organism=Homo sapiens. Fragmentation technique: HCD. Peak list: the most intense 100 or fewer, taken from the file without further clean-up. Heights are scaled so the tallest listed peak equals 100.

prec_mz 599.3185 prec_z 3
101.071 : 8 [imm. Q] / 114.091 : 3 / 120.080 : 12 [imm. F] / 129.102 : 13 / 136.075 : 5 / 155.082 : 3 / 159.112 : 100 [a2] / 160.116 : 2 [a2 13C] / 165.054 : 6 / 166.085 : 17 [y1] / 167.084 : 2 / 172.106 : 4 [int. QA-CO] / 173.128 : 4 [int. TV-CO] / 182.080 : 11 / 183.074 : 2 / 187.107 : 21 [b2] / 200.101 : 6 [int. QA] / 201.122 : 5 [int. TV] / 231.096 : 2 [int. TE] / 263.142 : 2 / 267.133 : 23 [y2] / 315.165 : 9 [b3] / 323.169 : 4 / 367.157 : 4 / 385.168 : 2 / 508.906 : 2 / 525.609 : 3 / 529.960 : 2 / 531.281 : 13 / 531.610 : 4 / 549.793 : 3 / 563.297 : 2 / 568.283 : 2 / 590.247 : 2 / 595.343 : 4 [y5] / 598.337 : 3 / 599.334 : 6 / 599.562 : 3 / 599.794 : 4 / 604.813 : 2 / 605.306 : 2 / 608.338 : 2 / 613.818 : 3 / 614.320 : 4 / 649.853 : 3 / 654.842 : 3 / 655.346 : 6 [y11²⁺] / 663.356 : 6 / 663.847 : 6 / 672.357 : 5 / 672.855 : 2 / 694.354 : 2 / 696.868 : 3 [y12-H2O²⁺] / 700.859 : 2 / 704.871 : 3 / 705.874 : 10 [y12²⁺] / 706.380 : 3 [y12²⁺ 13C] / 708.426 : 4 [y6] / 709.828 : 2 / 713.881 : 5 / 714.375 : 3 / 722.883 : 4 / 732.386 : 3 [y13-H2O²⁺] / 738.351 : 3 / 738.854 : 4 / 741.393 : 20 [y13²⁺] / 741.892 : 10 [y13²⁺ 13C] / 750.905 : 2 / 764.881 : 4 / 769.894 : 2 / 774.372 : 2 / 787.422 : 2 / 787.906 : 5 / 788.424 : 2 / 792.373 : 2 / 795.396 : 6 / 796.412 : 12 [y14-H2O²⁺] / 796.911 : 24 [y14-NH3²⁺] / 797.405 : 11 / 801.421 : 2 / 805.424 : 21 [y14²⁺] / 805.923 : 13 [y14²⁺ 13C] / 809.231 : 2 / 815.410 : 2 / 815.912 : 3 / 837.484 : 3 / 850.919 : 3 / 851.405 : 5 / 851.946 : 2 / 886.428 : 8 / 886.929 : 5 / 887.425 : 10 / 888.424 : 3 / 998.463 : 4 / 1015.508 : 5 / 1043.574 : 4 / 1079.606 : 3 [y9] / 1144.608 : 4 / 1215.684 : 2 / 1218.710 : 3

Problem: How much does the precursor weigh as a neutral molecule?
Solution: The neutral mass is 1794.934 Da, from (m/z − 1.00728) × 3.

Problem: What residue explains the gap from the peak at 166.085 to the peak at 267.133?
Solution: The observed gap, 101.048, agrees with the residue mass of threonine (T), 101.048.

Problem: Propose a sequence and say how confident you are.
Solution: {"SVQATTENKELKTVTF": 0.99}

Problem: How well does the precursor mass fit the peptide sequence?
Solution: From the calculated m/z, 599.3194, an error of -1.5 ppm follows.